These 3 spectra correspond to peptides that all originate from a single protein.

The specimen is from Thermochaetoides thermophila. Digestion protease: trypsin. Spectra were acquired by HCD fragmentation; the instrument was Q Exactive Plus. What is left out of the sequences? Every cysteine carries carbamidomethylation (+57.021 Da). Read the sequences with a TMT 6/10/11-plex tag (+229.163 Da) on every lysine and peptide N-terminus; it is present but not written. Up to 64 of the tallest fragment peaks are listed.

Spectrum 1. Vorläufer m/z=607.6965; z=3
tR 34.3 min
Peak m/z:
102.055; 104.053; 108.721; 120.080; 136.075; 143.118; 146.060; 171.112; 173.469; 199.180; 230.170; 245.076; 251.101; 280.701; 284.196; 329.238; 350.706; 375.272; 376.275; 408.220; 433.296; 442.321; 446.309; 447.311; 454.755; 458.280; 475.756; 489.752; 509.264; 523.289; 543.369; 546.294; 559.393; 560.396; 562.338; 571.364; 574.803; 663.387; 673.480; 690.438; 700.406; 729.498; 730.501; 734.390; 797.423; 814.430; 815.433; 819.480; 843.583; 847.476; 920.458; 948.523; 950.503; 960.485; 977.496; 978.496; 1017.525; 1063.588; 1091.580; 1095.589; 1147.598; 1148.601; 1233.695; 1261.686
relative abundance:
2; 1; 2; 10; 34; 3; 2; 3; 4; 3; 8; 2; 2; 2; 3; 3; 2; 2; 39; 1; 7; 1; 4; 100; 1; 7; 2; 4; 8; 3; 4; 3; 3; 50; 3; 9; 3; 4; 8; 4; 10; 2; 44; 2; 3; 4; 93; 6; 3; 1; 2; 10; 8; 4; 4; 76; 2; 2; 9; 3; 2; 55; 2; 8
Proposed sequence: VELEDYIGLIAK, secure, 99%
Interpreted peaks: Imm-E = 102.06; Imm-Y = 136.08; internal IG-CO = 143.12; internal IG = 171.11; cleaved tag = 230.17; internal ED = 245.08; y3²⁺ = 280.70; internal IGL = 284.20; b1 = 329.24; y1 = 376.28; y2 = 447.31; b2 = 458.28; a3 = 543.37; y3 = 560.40; b3 = 571.36; y4 = 673.48; b4 = 700.41; y5 = 730.50; b5-H2O = 797.42; b5 = 815.43; y6 = 843.58; a6 = 950.50; b6-H2O = 960.49; b6 = 978.50; a7 = 1063.59; b7 = 1091.58; b8 = 1148.60; y9-NH3 = 1233.70; b9 = 1261.69

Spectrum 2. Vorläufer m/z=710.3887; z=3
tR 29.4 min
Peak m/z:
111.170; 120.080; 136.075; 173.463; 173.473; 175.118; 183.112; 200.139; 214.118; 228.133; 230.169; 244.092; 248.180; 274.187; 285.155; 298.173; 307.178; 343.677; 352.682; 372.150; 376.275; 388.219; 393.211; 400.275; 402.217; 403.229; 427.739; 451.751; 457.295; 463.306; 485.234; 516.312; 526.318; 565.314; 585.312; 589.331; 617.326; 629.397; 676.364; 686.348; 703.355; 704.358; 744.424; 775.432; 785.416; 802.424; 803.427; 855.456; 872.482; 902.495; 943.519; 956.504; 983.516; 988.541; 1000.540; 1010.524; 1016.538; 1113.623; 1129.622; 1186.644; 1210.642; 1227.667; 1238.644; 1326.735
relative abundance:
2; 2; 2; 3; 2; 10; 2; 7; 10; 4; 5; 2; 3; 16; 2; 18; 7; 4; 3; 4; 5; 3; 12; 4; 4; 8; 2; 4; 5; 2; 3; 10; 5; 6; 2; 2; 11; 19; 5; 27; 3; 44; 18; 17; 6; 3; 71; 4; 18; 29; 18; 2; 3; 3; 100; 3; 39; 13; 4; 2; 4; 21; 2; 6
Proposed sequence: GIGCSVVNIGAQDIIEVR, secure, 99%
Interpreted peaks: y1 = 175.12; internal NI-CO = 200.14; internal VN = 214.12; internal NI = 228.13; cleaved tag = 230.17; internal QD = 244.09; y2 = 274.19; internal NIG = 285.16; internal GAQD = 372.15; b2 = 400.28; y3 = 403.23; y7-H2O²⁺ = 427.74; b3 = 457.30; y4 = 516.31; a4 = 589.33; b4 = 617.33; y5 = 629.40; a5 = 676.36; b5-H2O = 686.35; b5 = 704.36; y6 = 744.42; a6 = 775.43; b6-H2O = 785.42; b6 = 803.43; y7-NH3 = 855.46; y7 = 872.48; b7 = 902.50; y8 = 943.52; y9-NH3 = 983.52; a8 = 988.54; y9 = 1000.54; b8 = 1016.54; y10 = 1113.62; b9 = 1129.62; b10 = 1186.64; y11-NH3 = 1210.64; y11 = 1227.67; y12 = 1326.74

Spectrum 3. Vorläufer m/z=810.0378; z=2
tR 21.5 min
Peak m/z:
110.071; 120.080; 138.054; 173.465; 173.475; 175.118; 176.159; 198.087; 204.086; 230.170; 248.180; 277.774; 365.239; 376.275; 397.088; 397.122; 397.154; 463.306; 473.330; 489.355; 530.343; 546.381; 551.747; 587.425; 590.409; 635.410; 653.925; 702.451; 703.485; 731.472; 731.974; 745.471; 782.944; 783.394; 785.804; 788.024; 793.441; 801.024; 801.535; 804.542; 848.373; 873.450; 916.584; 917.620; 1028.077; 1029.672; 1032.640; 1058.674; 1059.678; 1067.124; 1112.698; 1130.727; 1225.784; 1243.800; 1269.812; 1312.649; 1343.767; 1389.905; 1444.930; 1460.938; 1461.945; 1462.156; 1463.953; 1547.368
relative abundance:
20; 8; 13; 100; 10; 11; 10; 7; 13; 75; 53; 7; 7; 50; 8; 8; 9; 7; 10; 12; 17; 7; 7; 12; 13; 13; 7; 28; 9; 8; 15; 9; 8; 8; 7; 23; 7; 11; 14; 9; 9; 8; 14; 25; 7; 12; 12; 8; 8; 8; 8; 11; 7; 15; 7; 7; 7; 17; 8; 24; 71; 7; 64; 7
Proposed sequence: KDITLTLK, secure, 99%
Interpreted peaks: cleaved tag = 230.17; y1 = 376.28; y2 = 489.36; b1 = 587.43; y3 = 590.41; b2 = 702.45; y4 = 703.49; parent-H2O²⁺ = 801.02; parent-NH3²⁺ = 801.54; y5 = 804.54; b4 = 916.58; y6 = 917.62; b5 = 1029.67; y7 = 1032.64; b6-H2O = 1112.70; b6 = 1130.73; b7-H2O = 1225.78; b7 = 1243.80

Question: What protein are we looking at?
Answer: Fimbrin (CTHT_0045270, G0S9B9, Chaetomium thermophilum).

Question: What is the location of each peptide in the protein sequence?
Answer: VELEDYIGLIAK (73-84), GIGCSVVNIGAQDIIEVR (227-244), KDITLTLK (521-528).

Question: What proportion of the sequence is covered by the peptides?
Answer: Of the 651 residues in the protein, the peptides cover 38, or 6%.